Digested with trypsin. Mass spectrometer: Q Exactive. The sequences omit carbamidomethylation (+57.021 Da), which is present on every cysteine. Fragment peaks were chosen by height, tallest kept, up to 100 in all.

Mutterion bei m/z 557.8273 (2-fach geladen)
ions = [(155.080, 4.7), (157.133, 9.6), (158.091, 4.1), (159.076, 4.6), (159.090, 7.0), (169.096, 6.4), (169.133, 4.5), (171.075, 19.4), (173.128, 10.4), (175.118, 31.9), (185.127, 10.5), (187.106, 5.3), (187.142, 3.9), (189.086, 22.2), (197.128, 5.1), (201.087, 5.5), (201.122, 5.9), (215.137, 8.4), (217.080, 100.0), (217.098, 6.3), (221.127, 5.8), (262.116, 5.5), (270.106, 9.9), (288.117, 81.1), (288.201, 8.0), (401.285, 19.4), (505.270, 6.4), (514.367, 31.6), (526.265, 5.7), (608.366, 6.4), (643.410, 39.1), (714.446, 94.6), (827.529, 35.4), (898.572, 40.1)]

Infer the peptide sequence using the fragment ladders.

With m/z 557.8273 and charge 2+, the precursor has a neutral mass of 1113.640 Da.

From a start of water plus a proton (19.018), the y ions read from the C-terminal end:
y1 175.118: +156.100 = R
y2 288.201: +113.083 = L/I
y3 401.285: +113.084 = L/I
y4 514.367: +113.082 = L/I
y5 643.410: +129.043 = E
y6 714.446: +71.036 = A
y7 827.529: +113.083 = L/I
y8 898.572: +71.043 = A
Last y ion to whole peptide (MH+): 216.08 = tentatively D + T, or E + S, order unknown

b series, read from the N-terminus, starting from a proton (1.007):
b2 217.080: +216.073 = tentatively D + T, or E + S, order unknown
b3 288.117: +71.037 = A

Combined: {216.073}ALAELLLR. These steps give only the mass of each gap. L is written for L/I.

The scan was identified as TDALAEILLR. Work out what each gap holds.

- TD: calculated 216.075, observed 216.073
Total: 1113.639 Da calculated, 1113.640 Da from the precursor.

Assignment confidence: very strong
Peak assignments: y1+ at 175.118; y2+ at 288.201; y3+ at 401.285; y4+ at 514.367; y5+ at 643.410; y6+ at 714.446; y7+ at 827.529; y8+ at 898.572; b2+ at 217.080; b3+ at 288.117; y1-NH3+ at 158.091; b3-H2O+ at 270.106; a2+ at 189.086; int(AL-CO) at 157.133; int(AL) at 185.127; int(AE) at 201.087